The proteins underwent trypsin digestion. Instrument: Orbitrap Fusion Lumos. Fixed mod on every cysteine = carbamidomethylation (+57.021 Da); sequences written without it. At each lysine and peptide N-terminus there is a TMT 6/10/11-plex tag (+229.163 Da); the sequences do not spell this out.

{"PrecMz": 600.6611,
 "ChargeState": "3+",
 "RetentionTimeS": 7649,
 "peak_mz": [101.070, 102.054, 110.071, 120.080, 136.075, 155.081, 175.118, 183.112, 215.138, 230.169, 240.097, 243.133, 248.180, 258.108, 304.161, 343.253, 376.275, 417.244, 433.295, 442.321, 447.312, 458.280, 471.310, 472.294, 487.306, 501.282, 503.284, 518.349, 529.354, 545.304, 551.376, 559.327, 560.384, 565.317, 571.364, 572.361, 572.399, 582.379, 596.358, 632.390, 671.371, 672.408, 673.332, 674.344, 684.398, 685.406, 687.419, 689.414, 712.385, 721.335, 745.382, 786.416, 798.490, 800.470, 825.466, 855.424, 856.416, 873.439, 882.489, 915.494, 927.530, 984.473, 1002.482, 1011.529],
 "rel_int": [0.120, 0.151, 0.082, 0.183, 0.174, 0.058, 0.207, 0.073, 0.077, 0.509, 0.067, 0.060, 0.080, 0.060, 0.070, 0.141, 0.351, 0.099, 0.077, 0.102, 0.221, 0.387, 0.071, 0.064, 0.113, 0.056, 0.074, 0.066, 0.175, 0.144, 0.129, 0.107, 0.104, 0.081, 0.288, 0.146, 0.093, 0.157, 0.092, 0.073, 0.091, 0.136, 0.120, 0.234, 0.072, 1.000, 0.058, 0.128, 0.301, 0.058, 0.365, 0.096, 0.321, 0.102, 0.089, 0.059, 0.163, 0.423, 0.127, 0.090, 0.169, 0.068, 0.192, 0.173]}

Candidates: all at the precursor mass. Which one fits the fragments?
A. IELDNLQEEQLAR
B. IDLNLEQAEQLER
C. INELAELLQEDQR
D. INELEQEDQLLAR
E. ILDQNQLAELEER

Select B (IDLNLEQAEQLER). The number of matched b and y ions is 7 for A, 14 for B, 2 for C, 2 for D and 4 for E.

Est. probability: 99%
Ions assigned:
- 101.07: Imm-Q
- 102.05: Imm-E
- 175.12: y1
- 215.14: int(LE-CO)
- 230.17: intact tag
- 240.10: int(EQ-H2O)
- 243.13: int(LE)
- 258.11: int(EQ)
- 304.16: y2
- 343.25: b1
- 417.24: y3
- 458.28: b2
- 545.30: y4
- 571.36: b3
- 674.34: y5
- 685.41: b4
- 745.38: y6
- 798.49: b5
- 855.42: y7-H2O
- 856.42: y7-NH3
- 873.44: y7
- 927.53: b6
- 984.47: y8-H2O
- 1002.48: y8